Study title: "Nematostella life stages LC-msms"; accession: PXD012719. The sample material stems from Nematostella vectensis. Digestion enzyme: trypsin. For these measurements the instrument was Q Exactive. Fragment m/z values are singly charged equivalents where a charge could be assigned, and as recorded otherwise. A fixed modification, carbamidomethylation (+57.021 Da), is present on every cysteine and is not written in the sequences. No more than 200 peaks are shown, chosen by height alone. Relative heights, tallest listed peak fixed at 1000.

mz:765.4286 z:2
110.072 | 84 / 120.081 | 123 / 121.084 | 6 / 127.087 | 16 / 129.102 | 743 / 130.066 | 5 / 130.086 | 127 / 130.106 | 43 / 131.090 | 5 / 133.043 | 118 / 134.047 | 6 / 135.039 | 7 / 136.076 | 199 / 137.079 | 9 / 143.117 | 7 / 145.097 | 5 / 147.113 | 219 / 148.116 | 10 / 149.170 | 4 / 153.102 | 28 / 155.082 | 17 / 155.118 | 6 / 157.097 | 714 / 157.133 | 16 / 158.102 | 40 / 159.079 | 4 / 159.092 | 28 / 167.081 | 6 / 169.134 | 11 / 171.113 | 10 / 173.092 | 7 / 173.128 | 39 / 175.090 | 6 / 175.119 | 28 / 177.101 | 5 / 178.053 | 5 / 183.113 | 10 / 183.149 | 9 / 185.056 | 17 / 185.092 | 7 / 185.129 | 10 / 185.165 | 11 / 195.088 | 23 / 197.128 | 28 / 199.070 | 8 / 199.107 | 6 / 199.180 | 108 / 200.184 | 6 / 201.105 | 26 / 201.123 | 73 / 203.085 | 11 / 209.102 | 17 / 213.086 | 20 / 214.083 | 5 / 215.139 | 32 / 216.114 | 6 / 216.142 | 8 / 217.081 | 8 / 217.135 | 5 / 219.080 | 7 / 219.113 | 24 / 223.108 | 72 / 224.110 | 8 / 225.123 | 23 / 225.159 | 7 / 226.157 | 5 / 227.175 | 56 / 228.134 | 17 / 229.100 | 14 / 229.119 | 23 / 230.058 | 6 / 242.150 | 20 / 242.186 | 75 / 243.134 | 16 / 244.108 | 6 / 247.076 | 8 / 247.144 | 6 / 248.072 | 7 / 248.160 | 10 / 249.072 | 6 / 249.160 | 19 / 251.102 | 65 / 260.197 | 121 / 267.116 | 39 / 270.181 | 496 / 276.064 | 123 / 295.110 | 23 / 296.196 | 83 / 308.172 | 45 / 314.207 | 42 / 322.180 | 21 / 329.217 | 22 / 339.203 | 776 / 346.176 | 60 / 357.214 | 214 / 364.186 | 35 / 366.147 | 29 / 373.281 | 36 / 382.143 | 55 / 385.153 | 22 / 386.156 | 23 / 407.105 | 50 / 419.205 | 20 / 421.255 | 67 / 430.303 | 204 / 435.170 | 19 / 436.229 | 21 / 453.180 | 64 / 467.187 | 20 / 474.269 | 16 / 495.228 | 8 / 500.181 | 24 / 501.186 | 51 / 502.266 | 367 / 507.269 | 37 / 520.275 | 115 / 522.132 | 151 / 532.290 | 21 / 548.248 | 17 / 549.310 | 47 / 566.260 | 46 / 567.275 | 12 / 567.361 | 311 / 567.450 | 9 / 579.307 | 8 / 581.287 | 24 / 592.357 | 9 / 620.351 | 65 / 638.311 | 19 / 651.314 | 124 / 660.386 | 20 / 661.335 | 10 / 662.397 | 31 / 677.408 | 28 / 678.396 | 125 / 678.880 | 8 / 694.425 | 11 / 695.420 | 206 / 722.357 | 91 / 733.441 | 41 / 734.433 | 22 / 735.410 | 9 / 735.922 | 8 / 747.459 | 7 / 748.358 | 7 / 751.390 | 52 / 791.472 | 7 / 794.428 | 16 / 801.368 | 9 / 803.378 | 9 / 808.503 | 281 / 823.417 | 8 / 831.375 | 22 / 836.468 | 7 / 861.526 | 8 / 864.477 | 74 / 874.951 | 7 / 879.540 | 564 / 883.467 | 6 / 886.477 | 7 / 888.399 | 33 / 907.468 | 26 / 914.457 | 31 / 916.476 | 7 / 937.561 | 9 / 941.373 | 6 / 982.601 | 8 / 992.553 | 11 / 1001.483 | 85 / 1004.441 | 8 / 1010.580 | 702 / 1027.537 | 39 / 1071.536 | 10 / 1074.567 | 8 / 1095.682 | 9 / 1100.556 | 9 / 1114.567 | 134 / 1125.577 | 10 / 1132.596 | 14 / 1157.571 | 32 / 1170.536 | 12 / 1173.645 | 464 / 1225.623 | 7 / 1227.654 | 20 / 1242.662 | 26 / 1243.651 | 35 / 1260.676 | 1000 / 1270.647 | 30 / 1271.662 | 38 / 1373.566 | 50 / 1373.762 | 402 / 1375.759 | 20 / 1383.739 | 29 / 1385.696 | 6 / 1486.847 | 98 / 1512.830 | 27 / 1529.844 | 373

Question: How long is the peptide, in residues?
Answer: The peptide is 13 residues long.

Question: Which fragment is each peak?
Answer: 1260.676 -> y11; 339.203 -> b3-H2O; 129.102 -> a1; 157.097 -> b1; 1010.580 -> y9; 879.540 -> y8; 270.181 -> b2; 1173.645 -> y10; 1373.762 -> y12; 1529.844 -> p; 502.266 -> b4-H2O; 567.361 -> y5; 808.503 -> y7; 147.113 -> y1; 357.214 -> b3; 695.420 -> y6; 430.303 -> y4; 136.076 -> Y immonium; 130.086 -> y1-NH3; 678.396 -> y6-NH3; 651.314 -> b5; 260.197 -> y2; 520.275 -> b4; 199.180 -> internal LI-CO; 722.357 -> b6; 110.072 -> H immonium; 242.186 -> a2; 201.123 -> internal IS; 223.108 -> internal SY-CO; 421.255 -> internal HGLI; 251.102 -> internal SY; 453.180 -> internal SYMA; 346.176 -> internal ISY-H2O; 227.175 -> internal LI; 382.143 -> internal SYM; 308.172 -> internal HGL; 130.106 -> a1 isotope; 158.102 -> b1 isotope; 173.128 -> internal IS-CO; 267.116 -> internal YM-CO; 373.281 -> y3; 1243.651 -> y11-NH3; 364.186 -> internal ISY; 1157.571 -> b10; 1383.739 -> b12; 366.147 -> internal YMA; 1242.662 -> y11-H2O; 195.088 -> internal HG; 295.110 -> internal YM; 329.217 -> a3; 436.229 -> internal IQHG; 242.150 -> internal IQ; 157.133 -> internal AI-CO; 203.085 -> internal MA; 148.116 -> y1 isotope; 171.113 -> internal GL; 183.113 -> internal IS-H2O; 185.129 -> internal AI; 1100.556 -> b9; 137.079 -> Y immonium isotope; 495.228 -> internal ISYM; 224.110 -> internal SY-CO isotope; 143.117 -> internal GL-CO; 791.472 -> y7-NH3; 200.184 -> internal LI-CO isotope; 175.090 -> internal MA-CO; 131.090 -> y1-NH3 isotope

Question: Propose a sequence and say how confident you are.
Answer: [Carbamyl]-IISYMAIQHGLIK, fairly high, 90%

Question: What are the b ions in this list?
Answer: b1, b2, b3, b4, b5, b6, b9, b10 and b12.

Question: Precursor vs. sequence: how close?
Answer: A theoretical m/z of 765.4291 puts the error at -0.6 ppm.

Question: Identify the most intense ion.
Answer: m/z 1260.676 is y11: the last 11 residues (SYMAIQHGLIK), charge 1+.

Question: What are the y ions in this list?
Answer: y1, y2, y3, y4, y5, y6, y7, y8, y9, y10, y11 and y12.